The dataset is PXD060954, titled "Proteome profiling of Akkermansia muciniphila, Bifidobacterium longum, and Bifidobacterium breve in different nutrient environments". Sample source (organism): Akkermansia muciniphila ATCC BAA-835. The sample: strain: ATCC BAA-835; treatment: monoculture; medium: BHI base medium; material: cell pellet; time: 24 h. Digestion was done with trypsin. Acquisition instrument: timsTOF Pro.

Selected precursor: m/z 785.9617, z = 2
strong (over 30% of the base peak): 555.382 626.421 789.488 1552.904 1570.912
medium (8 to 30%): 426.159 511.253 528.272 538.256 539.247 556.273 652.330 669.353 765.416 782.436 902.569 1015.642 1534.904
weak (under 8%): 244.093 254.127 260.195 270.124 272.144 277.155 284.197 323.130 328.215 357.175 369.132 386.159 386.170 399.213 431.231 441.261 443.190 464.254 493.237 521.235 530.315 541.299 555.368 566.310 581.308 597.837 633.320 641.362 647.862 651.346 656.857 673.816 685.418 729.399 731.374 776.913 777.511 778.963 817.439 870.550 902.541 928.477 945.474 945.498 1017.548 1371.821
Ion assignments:
y2 +LK: 260.195
y5 +PVV: 555.382
y6 +A: 626.421
y7 +Y: 789.488
y8 +L: 902.569
y9 +L: 1015.642
y13: 1371.821
b4: 386.170
b5 +G: 443.190
b6 +L: 556.273
b7 +L: 669.353
b8 +L: 782.436
b9 +Y: 945.498
b5-NH3: 426.159
b6-H2O: 538.256
b6-NH3: 539.247
b7-H2O: 651.346
b7-NH3: 652.330
b8-NH3: 765.416
b9-NH3: 928.477
a6: 528.272
a7: 641.362
parent: 1570.912
ADG internal: 244.093
LY internal: 277.155
GLL internal: 284.197
ADGL internal: 357.175
YAPV internal: 431.231
Best hit: QAADGLLLYAPVVLK
Confidence in the match: near certain
Not ruled out: n/a
Chemical formula: C74H123N17O20; Error: -2.7 ppm; Explained intensity: 69%; Cleavages seen: 9 of 14; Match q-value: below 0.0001; From protein: L-glutamate gamma-semialdehyde dehydrogenase (Amuc_2066, B2UPA5); Location: 407-421; Measured neutral mass: 1569.909 Da